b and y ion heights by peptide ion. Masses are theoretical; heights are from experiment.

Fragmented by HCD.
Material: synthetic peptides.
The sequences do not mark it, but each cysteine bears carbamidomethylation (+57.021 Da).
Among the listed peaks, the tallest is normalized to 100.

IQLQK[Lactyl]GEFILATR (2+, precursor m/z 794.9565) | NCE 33
<pre>
picco 1347.763 int. 49 y11
picco 1234.679 int. 37 y10
picco 1106.620 int. 60 y9
picco 906.504 int. 75 y8
picco 683.409 int. 4 b5
picco 617.843 int. 4 y10++
picco 483.293 int. 9 b4
picco 355.234 int. 24 b3
picco 242.150 int. 100 b2
picco 175.119 int. 21 y1
</pre>

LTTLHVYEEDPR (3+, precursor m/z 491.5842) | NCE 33
<pre>
picco 1044.474 int. 2 y8
picco 907.416 int. 6 y7
picco 808.347 int. 7 y6
picco 665.398 int. 1 b6
picco 645.284 int. 2 y5
picco 579.283 int. 1 y9++
picco 566.330 int. 1 b5
picco 522.741 int. 2 y8++
picco 516.241 int. 1 y4
picco 272.172 int. 100 y2
picco 215.139 int. 5 b2
picco 175.119 int. 22 y1
</pre>

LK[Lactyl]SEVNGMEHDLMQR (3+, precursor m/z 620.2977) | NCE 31
<pre>
picco 1230.535 int. 6 y10
picco 1116.492 int. 1 y9
picco 1059.471 int. 2 y8
picco 928.431 int. 14 y7
picco 873.401 int. 4 y14++
picco 799.388 int. 17 y6
picco 773.343 int. 18 y13++
picco 743.393 int. 4 b6
picco 729.827 int. 13 y12++
picco 713.338 int. 1 b12++
picco 665.306 int. 14 y11++
picco 662.329 int. 29 y5
picco 656.796 int. 2 b11++
picco 615.771 int. 7 y10++
picco 558.750 int. 12 y9++
picco 547.302 int. 29 y4
picco 466.231 int. 11 b8++
picco 464.719 int. 5 y7++
picco 434.218 int. 26 y3
picco 401.239 int. 18 b3
picco 400.198 int. 17 y6++
picco 314.207 int. 59 b2
picco 303.178 int. 22 y2
picco 201.123 int. 26 b3++
picco 175.119 int. 100 y1
</pre>

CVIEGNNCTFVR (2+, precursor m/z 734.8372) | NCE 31
<pre>
picco 1308.636 int. 1 y11
picco 1209.568 int. 57 y10
picco 1195.487 int. 1 b10
picco 1096.484 int. 52 y9
picco 967.441 int. 55 y8
picco 910.420 int. 9 y7
picco 796.377 int. 8 y6
picco 787.340 int. 1 b7
picco 682.334 int. 6 y5
picco 673.297 int. 3 b6
picco 605.288 int. 2 y10++
picco 559.254 int. 1 b5
picco 548.746 int. 1 y9++
picco 522.303 int. 8 y4
picco 502.233 int. 4 b4
picco 484.224 int. 3 y8++
picco 455.714 int. 1 y7++
picco 421.256 int. 5 y3
picco 398.692 int. 1 y6++
picco 373.190 int. 18 b3
picco 274.187 int. 4 y2
picco 260.106 int. 100 b2
picco 175.119 int. 31 y1
</pre>